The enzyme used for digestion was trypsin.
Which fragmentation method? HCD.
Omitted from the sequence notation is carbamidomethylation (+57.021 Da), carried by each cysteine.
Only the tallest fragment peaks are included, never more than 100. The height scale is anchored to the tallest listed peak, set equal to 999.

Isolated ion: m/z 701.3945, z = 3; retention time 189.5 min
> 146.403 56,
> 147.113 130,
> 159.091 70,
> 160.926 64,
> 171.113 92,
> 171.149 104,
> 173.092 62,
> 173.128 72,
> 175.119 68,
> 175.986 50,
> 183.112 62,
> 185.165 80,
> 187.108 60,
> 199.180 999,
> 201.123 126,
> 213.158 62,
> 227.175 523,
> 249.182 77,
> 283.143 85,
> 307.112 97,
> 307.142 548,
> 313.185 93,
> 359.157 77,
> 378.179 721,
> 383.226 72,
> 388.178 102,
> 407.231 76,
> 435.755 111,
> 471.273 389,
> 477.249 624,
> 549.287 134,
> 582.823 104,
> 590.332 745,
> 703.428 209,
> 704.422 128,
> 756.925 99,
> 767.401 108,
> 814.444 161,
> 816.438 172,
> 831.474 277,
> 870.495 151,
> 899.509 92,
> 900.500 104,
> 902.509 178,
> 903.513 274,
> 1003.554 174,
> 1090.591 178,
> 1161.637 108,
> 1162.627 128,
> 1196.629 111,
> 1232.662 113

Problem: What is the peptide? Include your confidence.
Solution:
  [Carbamyl]-LISSAKQVAASTAQLLVACK, probability 95%

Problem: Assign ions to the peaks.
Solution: 147.113 -> y1; 307.142 -> y2; 378.179 -> y3; 477.249 -> y4; 590.332 -> y5; 831.474 -> y7; 902.509 -> y8; 1003.554 -> y9; 1090.591 -> y10; 1161.637 -> y11; 1232.662 -> y12; 870.495 -> b8; 435.755 -> b8(2+); 471.273 -> b9(2+); 756.925 -> b15(2+); 814.444 -> y7-17; 313.185 -> b6-18(2+); 171.113 -> internal VA; 173.092 -> internal TA; 173.128 -> internal IS-28; 183.112 -> internal IS-18; 185.165 -> internal LV-28; 199.180 -> internal LL-28; 201.123 -> internal IS; 213.158 -> internal LV; 227.175 -> internal LL

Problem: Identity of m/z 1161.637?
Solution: m/z 1161.637 is identified as y11, representing the last 11 residues (ASTAQLLVACK), charge 1+.

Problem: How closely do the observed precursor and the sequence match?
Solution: Since the calculated m/z is 701.3928, the error works out to +2.4 ppm.

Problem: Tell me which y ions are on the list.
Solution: y1, y2, y3, y4, y5, y7, y8, y9, y10, y11 and y12.